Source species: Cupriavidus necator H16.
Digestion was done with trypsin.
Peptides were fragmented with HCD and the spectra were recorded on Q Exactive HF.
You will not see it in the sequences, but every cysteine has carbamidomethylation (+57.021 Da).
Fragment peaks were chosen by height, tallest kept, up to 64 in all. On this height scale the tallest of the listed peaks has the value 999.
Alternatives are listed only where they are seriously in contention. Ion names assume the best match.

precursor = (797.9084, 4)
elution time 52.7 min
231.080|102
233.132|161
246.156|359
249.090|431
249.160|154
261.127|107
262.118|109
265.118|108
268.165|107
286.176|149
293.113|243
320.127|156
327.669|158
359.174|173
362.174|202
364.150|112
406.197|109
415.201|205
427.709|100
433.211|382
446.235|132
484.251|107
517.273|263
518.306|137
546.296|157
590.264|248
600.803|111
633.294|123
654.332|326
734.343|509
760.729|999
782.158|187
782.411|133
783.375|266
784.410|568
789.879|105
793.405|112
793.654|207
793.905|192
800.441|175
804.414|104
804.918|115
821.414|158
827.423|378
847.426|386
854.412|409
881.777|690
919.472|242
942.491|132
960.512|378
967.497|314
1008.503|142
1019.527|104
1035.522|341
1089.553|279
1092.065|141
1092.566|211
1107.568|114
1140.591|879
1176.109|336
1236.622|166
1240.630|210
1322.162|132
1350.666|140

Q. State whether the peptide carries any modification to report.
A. Yes, oxidation on M4.

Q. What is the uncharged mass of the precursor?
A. In daltons, 3187.604, from (m/z − 1.00728) × 4.

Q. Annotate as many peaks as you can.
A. y2 at 246.156, y4 at 446.235, y5 at 517.273, y6 at 654.332, y6++ at 327.669, y7 at 783.375, y8 at 854.412, y8++ at 427.709, y9 at 967.497, y9++ at 484.251, y16++ at 804.414, y18++ at 942.491, y20++ at 1035.522, y21++ at 1092.065, y22++ at 1140.591, y22+++ at 760.729, y23++ at 1176.109, y23+++ at 784.410, y24++ at 1240.630, y24+++ at 827.423, y25++ at 1322.162, y25+++ at 881.777, y26+++ at 919.472, b3 at 286.176, b4 at 433.211, b5 at 546.296, b3-H2O at 268.165, b4-H2O at 415.201, p-H2O++++ at 793.405, p-NH3++++ at 793.654, internal TM[Oxidation]-H2O at 231.080, internal M[Oxidation]I-CO at 233.132, internal TM[Oxidation] at 249.090, internal M[Oxidation]I at 261.127, internal YE-CO at 265.118, internal YE at 293.113, internal ATM[Oxidation] at 320.127, internal TM[Oxidation]I at 362.174, internal YEA at 364.150, internal IYE at 406.197, p-NH3++++ iso1 at 793.905, y16++ iso1 at 804.918, y21++ iso1 at 1092.566

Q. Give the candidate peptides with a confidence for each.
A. IATM[Oxidation]IYEAPLGEYIGRDGAAILAEHAAEAR (99%)

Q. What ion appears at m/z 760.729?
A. The peak at m/z 760.729 is y22+++: the last 22 residues (PLGEYIGRDGAAILAEHAAEAR), charge 3+.

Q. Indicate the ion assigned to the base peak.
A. Ion: y22+++. m/z: 760.729. Corresponds to the last 22 residues (PLGEYIGRDGAAILAEHAAEAR), charge 3+.